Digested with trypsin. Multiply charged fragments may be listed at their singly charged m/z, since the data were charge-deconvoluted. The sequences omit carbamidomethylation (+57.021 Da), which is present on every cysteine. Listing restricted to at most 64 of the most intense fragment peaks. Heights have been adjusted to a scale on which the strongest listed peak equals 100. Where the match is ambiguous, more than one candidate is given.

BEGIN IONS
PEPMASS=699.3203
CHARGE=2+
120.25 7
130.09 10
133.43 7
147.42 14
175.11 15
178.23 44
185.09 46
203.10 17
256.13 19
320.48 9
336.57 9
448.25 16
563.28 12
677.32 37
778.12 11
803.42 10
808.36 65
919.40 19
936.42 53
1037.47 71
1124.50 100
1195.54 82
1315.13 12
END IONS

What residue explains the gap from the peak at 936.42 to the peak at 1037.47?
The gap is 101.05, which matches threonine (T), residue mass 101.05.

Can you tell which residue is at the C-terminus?
Arginine [R].

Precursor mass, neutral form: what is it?
A neutral mass of 1396.626 Da follows from (m/z − 1.00728) × 2.

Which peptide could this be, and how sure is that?
TTASTQMNDVSSR (99%)

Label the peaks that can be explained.
448.25 (y4), 563.28 (y5), 677.32 (y6), 808.36 (y7), 936.42 (y8), 1037.47 (y9), 1124.50 (y10), 1195.54 (y11), 203.10 (b2), 919.40 (y8-NH3), 185.09 (b2-H2O), 256.13 (b3-H2O), 175.11 (a2)

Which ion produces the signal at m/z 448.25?
The peak at m/z 448.25 is y4: the last 4 residues (VSSR), charge 1+.